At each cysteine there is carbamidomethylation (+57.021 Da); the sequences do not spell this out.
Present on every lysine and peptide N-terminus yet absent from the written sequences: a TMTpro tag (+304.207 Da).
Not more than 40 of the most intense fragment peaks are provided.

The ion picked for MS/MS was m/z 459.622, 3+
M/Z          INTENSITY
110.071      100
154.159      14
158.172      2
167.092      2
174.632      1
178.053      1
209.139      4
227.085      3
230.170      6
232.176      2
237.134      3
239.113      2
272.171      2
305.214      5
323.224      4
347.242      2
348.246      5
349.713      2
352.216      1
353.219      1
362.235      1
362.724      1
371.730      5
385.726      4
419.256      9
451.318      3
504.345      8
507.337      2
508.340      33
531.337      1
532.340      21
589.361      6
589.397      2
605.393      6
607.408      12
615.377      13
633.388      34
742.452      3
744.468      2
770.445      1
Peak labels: 451.32 = y1 +K, 508.34 = y2 +G, 607.41 = y3 +V, 744.47 = y4 +H, 362.24 = b1 +G, 419.26 = b2 +G, 532.34 = b3 +L, 633.39 = b4 +T, 770.45 = b5 +H, 385.73 = b5²⁺, 589.40 = y3-H2O, 615.38 = b4-H2O, 504.35 = a3, 605.39 = a4, 742.45 = a5, 209.14 = int. HV-CO, 237.13 = int. HV, 239.11 = int. TH, 110.07 = H immonium, 305.21 = intact tag
Likeliest peptide: GGLTHVGK
Posterior probability: 0.99
Also possible: nothing close
Modified residues: only the fixed ones | Calculated monoisotopic mass: 1375.8433 Da | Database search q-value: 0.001 | Observed mass: 1375.844 Da | Stretches of unproven order: none

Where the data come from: Protein digestion was performed with trypsin. Which instrument? Orbitrap Exploris 480. Charge deconvolution was applied to those fragments whose charge was readable.